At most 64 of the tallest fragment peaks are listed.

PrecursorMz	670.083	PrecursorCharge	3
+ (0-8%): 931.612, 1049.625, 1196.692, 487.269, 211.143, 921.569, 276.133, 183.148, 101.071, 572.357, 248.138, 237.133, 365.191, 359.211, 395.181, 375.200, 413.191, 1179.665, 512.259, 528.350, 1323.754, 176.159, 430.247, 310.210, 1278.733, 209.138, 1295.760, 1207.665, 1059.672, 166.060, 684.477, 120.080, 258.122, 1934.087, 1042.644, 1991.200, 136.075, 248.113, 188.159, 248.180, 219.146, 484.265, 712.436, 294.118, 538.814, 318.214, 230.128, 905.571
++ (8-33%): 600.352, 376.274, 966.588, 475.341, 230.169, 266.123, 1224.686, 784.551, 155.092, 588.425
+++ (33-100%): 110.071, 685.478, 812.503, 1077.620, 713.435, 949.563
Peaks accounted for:
m/z 376.27: y1 +K(+229.16)
m/z 475.34: y2 +V
m/z 588.43: y3 +L
m/z 685.48: y4 +P
m/z 784.55: y5 +V
m/z 931.61: y6 +F
m/z 1059.67: y7 +Q
m/z 359.21: b1 +(+229.16)-E
m/z 430.25: b2 +A
m/z 487.27: b3 +G
m/z 600.35: b4 +L
m/z 713.44: b5 +I
m/z 812.50: b6 +V
m/z 949.56: b7 +H
m/z 1077.62: b8 +Q
m/z 1224.69: b9 +F
m/z 1323.75: b10 +V
m/z 1042.64: y7-NH3
m/z 1207.67: b9-NH3
m/z 572.36: a4
m/z 921.57: a7
m/z 1049.63: a8
m/z 1196.69: a9
m/z 1295.76: a10
m/z 183.15: internal-PL-CO
m/z 209.14: internal-VH-CO
m/z 211.14: internal-PL
m/z 237.13: internal-VH
m/z 248.14: internal-QF-CO
m/z 266.12: internal-HQ
m/z 276.13: internal-QF
m/z 310.21: internal-VPL
m/z 365.19: internal-VHQ
m/z 375.20: internal-QFV
m/z 413.19: internal-HQF
m/z 512.26: internal-VHQF
m/z 101.07: immonium Q
m/z 110.07: immonium H
m/z 120.08: immonium F
m/z 230.17: intact tag
Peptide matches:
1) (+229.16)-EAGLIVHQFVPLVK(+229.16) (0.99)
Modified residues: a TMT 6/10/11-plex tag on the N-terminus and a TMT 6/10/11-plex tag on K14
Elemental formula: C90[13C]8H160N20[15N]2O22
Calculated monoisotopic mass: 2007.2287 Da
Backbone bonds with an ion: 13 of 13
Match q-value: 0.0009
Neutral mass: 2007.227 Da

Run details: The origin of the sample is Nematostella vectensis. The sample: material: decellularized mesoglea (extracellular matrix). Digestion protease: trypsin. Mass spectrometer used: Q Exactive.